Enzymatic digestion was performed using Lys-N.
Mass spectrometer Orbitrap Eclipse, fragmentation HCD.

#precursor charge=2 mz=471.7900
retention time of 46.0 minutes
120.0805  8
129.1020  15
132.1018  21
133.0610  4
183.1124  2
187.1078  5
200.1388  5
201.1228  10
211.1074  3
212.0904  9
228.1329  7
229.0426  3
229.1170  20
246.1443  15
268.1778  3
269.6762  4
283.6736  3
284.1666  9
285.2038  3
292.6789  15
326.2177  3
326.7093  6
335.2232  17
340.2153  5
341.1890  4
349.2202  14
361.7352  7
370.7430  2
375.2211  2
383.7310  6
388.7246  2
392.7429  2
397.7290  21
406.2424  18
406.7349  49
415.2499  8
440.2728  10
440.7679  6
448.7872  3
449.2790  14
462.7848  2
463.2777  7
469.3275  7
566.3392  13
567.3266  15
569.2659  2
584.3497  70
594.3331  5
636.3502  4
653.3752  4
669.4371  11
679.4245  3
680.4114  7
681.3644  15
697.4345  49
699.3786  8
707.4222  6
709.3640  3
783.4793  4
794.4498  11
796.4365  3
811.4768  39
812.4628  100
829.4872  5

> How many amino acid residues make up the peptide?
It contains 8 residues.

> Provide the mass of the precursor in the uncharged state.
The expression (m/z − 1.00728) × 2 evaluates to 941.565 Da.

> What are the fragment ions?
- 132.1018: y1
- 228.1329: y2-H2O
- 229.1170: y2-NH3
- 246.1443: y2
- 268.1778: b2-NH3
- 283.6736: b5-H2O 2+
- 284.1666: b5-NH3 2+
- 285.2038: b2
- 292.6789: b5 2+
- 340.2153: b6-H2O 2+
- 349.2202: b6 2+
- 397.7290: b7-NH3 2+
- 406.2424: b7 2+
- 462.7848: precursor-H2O 2+
- 463.2777: precursor-NH3 2+
- 469.3275: b4
- 566.3392: b5-H2O
- 567.3266: b5-NH3
- 584.3497: b5
- 669.4371: a6
- 679.4245: b6-H2O
- 680.4114: b6-NH3
- 697.4345: b6
- 783.4793: a7
- 794.4498: b7-NH3
- 811.4768: b7

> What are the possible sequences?
KRALDLNL (confidence 99%)

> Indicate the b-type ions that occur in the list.
b2, b4, b5, b6 and b7.

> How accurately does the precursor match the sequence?
The calculated m/z equals 471.7902; accordingly, the error equals -0.4 ppm.

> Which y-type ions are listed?
y1 and y2.